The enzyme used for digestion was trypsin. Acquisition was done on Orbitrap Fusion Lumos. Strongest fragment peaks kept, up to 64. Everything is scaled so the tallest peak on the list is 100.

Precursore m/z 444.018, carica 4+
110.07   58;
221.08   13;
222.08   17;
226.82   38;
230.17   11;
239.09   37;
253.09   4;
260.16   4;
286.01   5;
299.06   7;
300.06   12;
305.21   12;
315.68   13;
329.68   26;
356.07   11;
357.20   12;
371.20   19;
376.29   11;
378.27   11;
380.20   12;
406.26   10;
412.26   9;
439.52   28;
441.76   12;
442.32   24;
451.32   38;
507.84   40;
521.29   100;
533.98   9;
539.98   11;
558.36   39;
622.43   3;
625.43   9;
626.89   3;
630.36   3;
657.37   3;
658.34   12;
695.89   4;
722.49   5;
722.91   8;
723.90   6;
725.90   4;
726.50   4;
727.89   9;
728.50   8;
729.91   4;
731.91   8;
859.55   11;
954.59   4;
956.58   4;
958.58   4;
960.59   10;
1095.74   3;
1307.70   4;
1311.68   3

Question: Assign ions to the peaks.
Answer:
y1 +K[+304.2071]: 451.32
y2 2+ +K[+304.2071]: 442.32
y3 2+ +M: 507.84
y4 2+ +T: 558.36
y5 2+ +H: 626.89
b1 +[+304.2071]-T: 406.26
b2 +D: 521.29
b3 +H: 658.34
b3 2+: 329.68
b4 2+ +T: 380.20
b4-H2O 2+: 371.20
a1: 378.27
a3: 630.36
precursor-H2O 4+: 439.52
internal DH: 253.09
H immonium: 110.07
intact tag: 305.21

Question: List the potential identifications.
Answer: [+304.2071]-TDHTMK[+304.2071]K[+304.2071]
Confidence in the match: high
Runners-up: none

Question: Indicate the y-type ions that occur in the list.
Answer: y1, y2, y3, y4 and y5.

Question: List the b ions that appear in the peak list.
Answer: b1, b2, b3 and b4.

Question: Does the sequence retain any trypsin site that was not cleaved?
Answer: No cut occurred after K6, so the count is 1.

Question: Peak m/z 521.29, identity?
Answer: Ion b2 is the peak at m/z 521.29: the first 2 residues (TD), charge 1+.